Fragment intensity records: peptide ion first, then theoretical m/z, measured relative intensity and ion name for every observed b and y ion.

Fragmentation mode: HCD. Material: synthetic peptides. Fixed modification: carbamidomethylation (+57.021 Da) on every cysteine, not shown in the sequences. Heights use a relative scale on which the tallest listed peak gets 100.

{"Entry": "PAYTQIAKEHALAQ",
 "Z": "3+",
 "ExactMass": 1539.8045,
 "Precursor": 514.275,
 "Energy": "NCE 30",
 "msms": [[867.468, 10, "y8+"], [796.431, 9, "y7+"], [745.388, 5, "b7+"], [722.383, 13, "y13++"], [697.875, 31, "b13++"], [686.865, 11, "y12++"], [674.351, 11, "b6+"], [668.336, 4, "y6+"], [662.356, 33, "b12++"], [605.814, 58, "b11++"], [605.333, 7, "y11++"], [570.296, 28, "b10++"], [561.267, 26, "b5+"], [539.294, 5, "y5+"], [490.780, 3, "y9++"], [434.238, 5, "y8++"], [433.208, 6, "b4+"], [332.160, 15, "b3+"], [331.198, 2, "y3+"], [218.114, 37, "y2+"], [169.097, 32, "b2+"], [147.076, 100, "y1+"]]}

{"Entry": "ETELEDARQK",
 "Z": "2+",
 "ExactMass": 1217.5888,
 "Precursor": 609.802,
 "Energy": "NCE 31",
 "msms": [[1089.553, 2, "y9+"], [1072.491, 7, "b9+"], [988.506, 46, "y8+"], [944.432, 6, "b8+"], [859.463, 63, "y7+"], [746.379, 100, "y6+"], [717.294, 3, "b6+"], [617.337, 67, "y5+"], [602.267, 3, "b5+"], [545.280, 37, "y9++"], [502.310, 51, "y4+"], [494.757, 37, "y8++"], [473.224, 6, "b4+"], [431.272, 11, "y3+"], [430.235, 26, "y7++"], [373.693, 5, "y6++"], [360.140, 32, "b3+"], [309.172, 1, "y5++"], [275.171, 4, "y2+"], [231.098, 20, "b2+"], [147.113, 7, "y1+"]]}

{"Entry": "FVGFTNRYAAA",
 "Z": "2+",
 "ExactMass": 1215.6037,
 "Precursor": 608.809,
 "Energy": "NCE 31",
 "msms": [[1069.542, 6, "y10+"], [970.474, 100, "y9+"], [913.453, 5, "y8+"], [766.384, 13, "y7+"], [665.337, 3, "y6+"], [304.166, 9, "b3+"], [247.144, 29, "b2+"]]}

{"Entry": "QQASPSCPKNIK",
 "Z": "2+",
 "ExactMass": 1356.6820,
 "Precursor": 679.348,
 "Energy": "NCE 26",
 "msms": [[1101.572, 56, "y10+"], [1030.535, 34, "y9+"], [943.503, 100, "y8+"], [606.296, 9, "b11++"], [599.388, 27, "y5+"], [515.771, 18, "y9++"], [472.255, 43, "y8++"], [415.194, 10, "b4+"], [374.240, 7, "y3+"], [328.162, 9, "b3+"], [257.124, 25, "b2+"], [147.113, 8, "y1+"]]}

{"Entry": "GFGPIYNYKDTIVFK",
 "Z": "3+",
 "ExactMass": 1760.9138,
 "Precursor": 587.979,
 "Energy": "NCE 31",
 "msms": [[1403.757, 2, "y11+"], [1290.673, 11, "y10+"], [1127.609, 10, "y9+"], [1013.567, 8, "y8+"], [850.503, 9, "y7+"], [779.419, 100, "y13++"], [750.909, 31, "y12++"], [722.408, 13, "y6+"], [702.382, 33, "y11++"], [645.840, 53, "y10++"], [607.381, 8, "y5+"], [564.308, 9, "y9++"], [507.287, 3, "y8++"], [506.334, 3, "y4+"], [425.755, 2, "y7++"], [393.250, 15, "y3+"], [294.181, 49, "y2+"], [262.119, 16, "b3+"], [205.097, 50, "b2+"], [197.128, 1, "y3++"], [147.113, 24, "y1+"]]}

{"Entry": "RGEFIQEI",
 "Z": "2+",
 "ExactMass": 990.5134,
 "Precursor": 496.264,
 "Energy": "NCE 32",
 "msms": [[860.426, 45, "b7+"], [731.383, 84, "b6+"], [603.325, 100, "b5+"], [490.241, 91, "b4+"], [430.717, 3, "b7++"], [389.203, 2, "y3+"], [343.172, 14, "b3+"], [302.166, 4, "b5++"], [261.145, 5, "y2+"], [132.102, 39, "y1+"]]}

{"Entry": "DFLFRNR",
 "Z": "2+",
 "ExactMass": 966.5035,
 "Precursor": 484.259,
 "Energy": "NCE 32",
 "msms": [[793.399, 2, "b6+"], [705.415, 2, "y5+"], [679.356, 3, "b5+"], [592.331, 3, "y4+"], [445.263, 1, "y3+"], [426.746, 100, "y6++"], [376.187, 4, "b3+"], [353.211, 5, "y5++"], [296.669, 2, "y4++"], [289.162, 4, "y2+"], [263.103, 18, "b2+"], [175.119, 9, "y1+"]]}

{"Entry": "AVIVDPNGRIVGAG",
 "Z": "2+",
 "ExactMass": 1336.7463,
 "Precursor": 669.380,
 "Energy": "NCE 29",
 "msms": [[1191.684, 2, "b12+"], [1167.648, 10, "y12+"], [1134.663, 6, "b11+"], [1054.564, 36, "y11+"], [1035.595, 4, "b10+"], [955.496, 48, "y10+"], [922.510, 2, "b9+"], [840.469, 100, "y9+"], [743.416, 3, "y8+"], [629.373, 3, "y7+"], [584.328, 3, "y12++"], [527.786, 1, "y11++"], [518.301, 1, "b10++"], [498.292, 5, "b5+"], [478.251, 4, "y10++"], [461.759, 2, "b9++"], [420.738, 18, "y9++"], [383.265, 7, "b4+"], [303.166, 2, "y4+"], [284.197, 48, "b3+"], [204.098, 4, "y3+"], [171.113, 29, "b2+"], [147.076, 3, "y2+"]]}